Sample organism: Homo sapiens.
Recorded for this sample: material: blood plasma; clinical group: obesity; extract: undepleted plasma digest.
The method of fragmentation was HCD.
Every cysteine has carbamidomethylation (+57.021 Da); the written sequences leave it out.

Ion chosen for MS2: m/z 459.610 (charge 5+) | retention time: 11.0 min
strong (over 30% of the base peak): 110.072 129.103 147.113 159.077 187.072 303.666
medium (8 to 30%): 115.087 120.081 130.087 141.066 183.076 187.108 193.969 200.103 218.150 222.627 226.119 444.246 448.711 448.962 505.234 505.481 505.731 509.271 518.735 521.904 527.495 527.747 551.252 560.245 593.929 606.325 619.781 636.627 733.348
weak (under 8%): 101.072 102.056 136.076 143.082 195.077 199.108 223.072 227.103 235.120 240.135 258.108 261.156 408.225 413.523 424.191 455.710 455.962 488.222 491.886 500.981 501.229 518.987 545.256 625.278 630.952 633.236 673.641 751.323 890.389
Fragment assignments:
m/z 147.113: y1 +K
m/z 261.156: y2 +N
m/z 408.225: y3 +F
m/z 509.271: y4 +T
m/z 606.325: y5 +P
m/z 303.666: y5++
m/z 551.252: y9++
m/z 619.781: y10++ +H
m/z 413.523: y10+++
m/z 488.222: y12+++ +SH
m/z 521.904: y13+++ +T
m/z 560.245: y14+++ +D
m/z 890.389: y15++ +T
m/z 593.929: y15+++
m/z 636.627: y16+++ +K
m/z 187.072: b2 +DA
m/z 258.108: b3 +A
m/z 129.103: y1-H2O
m/z 130.087: y1-NH3
m/z 159.077: a2
m/z 115.087: int(AA-CO)
m/z 143.082: int(AA)
m/z 199.108: int(PT)
m/z 200.103: int(AQ)
m/z 235.120: int(HP)
m/z 101.072: imm Q
m/z 110.072: imm H
m/z 120.081: imm F
Call: DAAQKTDTSHHDQDHPTFNK picked at isotope +1 (confidence 75%); alternatively DAAQ[Deamidated]KTDTSHHDQDHPTFNK (confidence 10%)
Protein match: Alpha-1-antitrypsin (SERPINA1, P01009); Precursor neutral mass: 2293.014 Da (M+1 peak)